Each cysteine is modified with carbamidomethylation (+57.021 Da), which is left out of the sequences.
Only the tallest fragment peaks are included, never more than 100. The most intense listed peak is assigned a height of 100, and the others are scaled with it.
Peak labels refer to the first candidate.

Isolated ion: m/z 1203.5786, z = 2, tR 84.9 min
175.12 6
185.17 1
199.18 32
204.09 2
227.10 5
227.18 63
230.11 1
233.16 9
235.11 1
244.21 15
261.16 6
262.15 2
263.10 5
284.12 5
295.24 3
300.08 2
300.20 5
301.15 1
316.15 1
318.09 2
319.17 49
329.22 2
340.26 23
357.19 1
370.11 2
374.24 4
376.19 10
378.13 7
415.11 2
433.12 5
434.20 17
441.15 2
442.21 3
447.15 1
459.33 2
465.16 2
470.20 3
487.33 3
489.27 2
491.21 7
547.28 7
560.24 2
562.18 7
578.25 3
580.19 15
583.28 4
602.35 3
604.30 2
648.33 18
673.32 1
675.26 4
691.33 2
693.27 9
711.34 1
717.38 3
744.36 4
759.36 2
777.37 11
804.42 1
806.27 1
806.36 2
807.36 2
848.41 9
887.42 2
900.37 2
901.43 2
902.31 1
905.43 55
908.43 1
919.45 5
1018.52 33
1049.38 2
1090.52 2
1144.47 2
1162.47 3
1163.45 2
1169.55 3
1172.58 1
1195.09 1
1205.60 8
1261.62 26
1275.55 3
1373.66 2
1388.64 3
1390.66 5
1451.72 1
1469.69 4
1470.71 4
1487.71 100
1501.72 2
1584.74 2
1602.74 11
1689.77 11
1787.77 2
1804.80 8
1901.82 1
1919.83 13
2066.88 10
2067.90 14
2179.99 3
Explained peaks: y1 = 175.12, a2 = 199.18, internal-PE = 227.10, b2 = 227.18, internal-IF-CO = 233.16, internal-FD-CO = 235.11, internal-IF = 261.16, y2 = 262.15, internal-FD = 263.10, internal-PEG = 284.12, internal-DDS-H2O = 300.08, internal-DDS = 318.09, y3 = 319.17, b3 = 340.26, internal-GWL = 357.19, internal-IIF = 374.24, internal-IFD = 376.19, internal-FDD = 378.13, internal-DDSD = 433.12, y4 = 434.20, a4 = 459.33, internal-FDDS = 465.16, internal-PEGW = 470.20, b4 = 487.33, internal-IIFD = 489.27, internal-IFDD = 491.21, y5 = 547.28, internal-PEGWL = 583.28, b5 = 602.35, y6 = 648.33, b6 = 717.38, y14^2 = 744.36, y7-H2O = 759.36, y7 = 777.37, b7 = 804.42, y8 = 848.41, y9-H2O = 887.42, b8-H2O = 901.43, y9 = 905.43, b8 = 919.45, y10 = 1018.52, y12 = 1261.62, b12 = 1388.64, y13 = 1390.66, y14-H2O = 1469.69, y14-H2O iso1 = 1470.71, y14 = 1487.71, b13 = 1501.72, y15-H2O = 1584.74, y15 = 1602.74, y16 = 1689.77, y17-NH3 = 1787.77, y17 = 1804.80, y18-H2O = 1901.82, y18 = 1919.83, y19 = 2066.88, y19 iso1 = 2067.90, y20 = 2179.99
Candidates, best first:
1. IIIFDDSDPEGWLGAETIDGSR (confidence 99%)
Mods: none; Calculated monoisotopic mass: 2405.1387 Da; Error: +1.6 ppm; Protein: Variant sh3 domain containing protein (EHI_010510, C4LYT8); Residues: 305-326; Order taken from the database: G11-W12

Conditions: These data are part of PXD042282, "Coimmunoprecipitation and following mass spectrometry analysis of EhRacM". Biological source: Entamoeba histolytica HM-1:IMSS. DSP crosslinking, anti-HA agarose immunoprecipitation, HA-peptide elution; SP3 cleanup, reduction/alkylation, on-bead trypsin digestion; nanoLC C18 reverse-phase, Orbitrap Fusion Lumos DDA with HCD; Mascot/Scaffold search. Sample conditions: strain: HM-1:IMSS; material: trophozoites; genotype: empty vector (pEhEx-HA mock); treatment: DSP crosslinking; medium: BIS medium; extract: anti-HA co-immunoprecipitation eluate. Protein digestion was performed with trypsin. The mass spectrometer was Orbitrap Fusion Lumos.